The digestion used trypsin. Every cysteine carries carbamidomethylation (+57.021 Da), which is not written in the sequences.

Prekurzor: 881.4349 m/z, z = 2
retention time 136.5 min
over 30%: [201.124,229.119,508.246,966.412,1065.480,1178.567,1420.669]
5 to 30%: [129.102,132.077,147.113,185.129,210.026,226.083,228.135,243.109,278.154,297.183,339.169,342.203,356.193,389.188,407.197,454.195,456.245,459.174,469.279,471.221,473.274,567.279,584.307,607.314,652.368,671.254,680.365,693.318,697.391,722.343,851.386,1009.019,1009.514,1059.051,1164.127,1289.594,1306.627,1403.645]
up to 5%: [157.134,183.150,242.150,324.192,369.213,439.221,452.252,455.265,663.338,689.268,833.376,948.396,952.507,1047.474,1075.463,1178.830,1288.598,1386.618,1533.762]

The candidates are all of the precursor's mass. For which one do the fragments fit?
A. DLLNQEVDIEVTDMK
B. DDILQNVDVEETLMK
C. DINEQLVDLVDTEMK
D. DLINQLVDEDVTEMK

DLINQLVDEDVTEMK, listed as D. Matches among the b and y ions: 11 for A, 2 for B, 7 for C and 18 for D.

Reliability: 99%
Assignments:
129.102,y1-H2O
147.113,y1
201.124,a2
228.135,internal IN
229.119,b2
242.150,internal QL
243.109,internal NQ
278.154,y2
324.192,b3-H2O
342.203,b3
356.193,internal INQ
389.188,y3-H2O
407.197,y3
439.221,b4-NH3
455.265,internal NQLV
456.245,b4
459.174,internal VDED
469.279,internal LINQ
508.246,y4
567.279,b5-NH3
584.307,b5
607.314,y5
680.365,b6-NH3
697.391,b6
722.343,y6
833.376,y7-H2O
851.386,y7
948.396,y8-H2O
966.412,y8
1047.474,y9-H2O
1065.480,y9
1178.567,y10
1289.594,y11-NH3
1306.627,y11
1403.645,y12-NH3
1420.669,y12
1533.762,y13